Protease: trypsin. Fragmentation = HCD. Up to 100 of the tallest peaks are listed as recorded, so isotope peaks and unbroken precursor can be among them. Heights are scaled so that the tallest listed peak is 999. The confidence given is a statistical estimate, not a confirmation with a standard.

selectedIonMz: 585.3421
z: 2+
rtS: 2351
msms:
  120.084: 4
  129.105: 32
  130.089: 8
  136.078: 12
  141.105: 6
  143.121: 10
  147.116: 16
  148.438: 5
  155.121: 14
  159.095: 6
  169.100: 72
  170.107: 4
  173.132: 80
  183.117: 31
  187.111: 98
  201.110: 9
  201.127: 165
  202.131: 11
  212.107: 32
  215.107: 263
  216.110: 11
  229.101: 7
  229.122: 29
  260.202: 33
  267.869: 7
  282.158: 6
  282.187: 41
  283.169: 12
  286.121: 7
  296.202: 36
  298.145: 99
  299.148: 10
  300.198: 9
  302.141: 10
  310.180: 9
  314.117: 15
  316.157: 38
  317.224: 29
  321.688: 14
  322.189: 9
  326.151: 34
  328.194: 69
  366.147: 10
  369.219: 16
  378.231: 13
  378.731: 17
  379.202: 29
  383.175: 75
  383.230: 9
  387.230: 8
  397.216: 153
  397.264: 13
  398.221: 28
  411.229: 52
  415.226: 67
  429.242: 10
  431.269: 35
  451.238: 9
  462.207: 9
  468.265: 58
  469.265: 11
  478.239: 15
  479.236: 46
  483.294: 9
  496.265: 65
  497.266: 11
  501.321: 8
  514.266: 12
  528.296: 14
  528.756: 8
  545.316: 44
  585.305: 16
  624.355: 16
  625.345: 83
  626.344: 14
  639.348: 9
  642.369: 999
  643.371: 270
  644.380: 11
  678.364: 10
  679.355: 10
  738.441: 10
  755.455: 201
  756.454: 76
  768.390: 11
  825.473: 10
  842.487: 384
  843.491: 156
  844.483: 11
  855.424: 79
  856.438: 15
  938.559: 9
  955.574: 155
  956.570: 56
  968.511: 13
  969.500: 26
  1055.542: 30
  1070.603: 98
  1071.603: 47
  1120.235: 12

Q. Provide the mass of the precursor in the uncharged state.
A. Result 1168.670 Da; calc: (m/z − 1.00728) × 2.

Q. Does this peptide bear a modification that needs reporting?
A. Yes, the peptide is modified: deamidation on N7.

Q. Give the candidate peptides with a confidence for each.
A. VDLSLPN(deam)IGIK (0.99)

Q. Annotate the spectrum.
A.
147.116: y1
215.107: b2
216.110: b2 13C
260.202: y2
310.180: b3-H2O
317.224: y3
321.688: y6^2+
322.189: y6^2+ 13C
378.231: y7^2+
397.216: b4-H2O
398.221: b4-H2O 13C
415.226: b4
528.296: b5
545.316: y5
625.345: b6
626.344: b6 13C
642.369: y6
643.371: y6 13C
644.380: y6 13C2
738.441: y7-NH3
755.455: y7
756.454: y7 13C
825.473: y8-NH3
842.487: y8
843.491: y8 13C
938.559: y9-NH3
955.574: y9
956.570: y9 13C
1070.603: y10
1071.603: y10 13C

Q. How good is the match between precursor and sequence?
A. The calculated value is m/z 585.3424, and the resulting error is -0.6 ppm.